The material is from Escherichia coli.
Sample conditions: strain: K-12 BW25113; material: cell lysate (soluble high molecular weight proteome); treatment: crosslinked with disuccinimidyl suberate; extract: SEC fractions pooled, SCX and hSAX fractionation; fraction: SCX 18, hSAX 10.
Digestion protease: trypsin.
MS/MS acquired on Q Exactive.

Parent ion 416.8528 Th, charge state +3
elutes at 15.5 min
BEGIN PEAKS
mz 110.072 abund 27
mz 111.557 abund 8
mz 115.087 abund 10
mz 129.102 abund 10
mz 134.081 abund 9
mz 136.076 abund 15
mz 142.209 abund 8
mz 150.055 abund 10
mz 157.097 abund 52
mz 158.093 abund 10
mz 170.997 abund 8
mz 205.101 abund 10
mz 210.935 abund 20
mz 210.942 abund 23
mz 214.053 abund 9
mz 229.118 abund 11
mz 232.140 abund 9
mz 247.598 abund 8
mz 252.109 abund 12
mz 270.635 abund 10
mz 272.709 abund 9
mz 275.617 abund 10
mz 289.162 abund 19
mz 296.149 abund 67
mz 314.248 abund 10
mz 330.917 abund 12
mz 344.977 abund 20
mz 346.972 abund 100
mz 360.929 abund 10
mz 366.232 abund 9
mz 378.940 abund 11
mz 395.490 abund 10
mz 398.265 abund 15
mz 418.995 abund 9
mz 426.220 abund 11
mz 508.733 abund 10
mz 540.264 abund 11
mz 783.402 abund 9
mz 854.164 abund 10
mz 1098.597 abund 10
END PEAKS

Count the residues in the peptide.
Its length is 11 residues.

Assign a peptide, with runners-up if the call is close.
TMLDTM(+15.99)NHGGR
Conf.: probable

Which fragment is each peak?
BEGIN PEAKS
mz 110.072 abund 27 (imm H)
mz 111.557 abund 8 (?)
mz 115.087 abund 10 (?)
mz 129.102 abund 10 (?)
mz 134.081 abund 9 (?)
mz 136.076 abund 15 (?)
mz 142.209 abund 8 (?)
mz 150.055 abund 10 (?)
mz 157.097 abund 52 (?)
mz 158.093 abund 10 (y(1)-NH3)
mz 170.997 abund 8 (?)
mz 205.101 abund 10 (a(2))
mz 210.935 abund 20 (?)
mz 210.942 abund 23 (?)
mz 214.053 abund 9 (?)
mz 229.118 abund 11 (?)
mz 232.140 abund 9 (y(2))
mz 247.598 abund 8 (?)
mz 252.109 abund 12 (?)
mz 270.635 abund 10 (y(5)(2+))
mz 272.709 abund 9 (?)
mz 275.617 abund 10 (?)
mz 289.162 abund 19 (y(3))
mz 296.149 abund 67 (?)
mz 314.248 abund 10 (?)
mz 330.917 abund 12 (?)
mz 344.977 abund 20 (?)
mz 346.972 abund 100 (?)
mz 360.929 abund 10 (?)
mz 366.232 abund 9 (?)
mz 378.940 abund 11 (?)
mz 395.490 abund 10 (?)
mz 398.265 abund 15 (?)
mz 418.995 abund 9 (?)
mz 426.220 abund 11 (y(4))
mz 508.733 abund 10 (y(9)(2+))
mz 540.264 abund 11 (y(5))
mz 783.402 abund 9 (?)
mz 854.164 abund 10 (?)
mz 1098.597 abund 10 (?)
END PEAKS

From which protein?
L-threonine 3-dehydrogenase (tdh, Q8XEJ1), residues 248 to 258.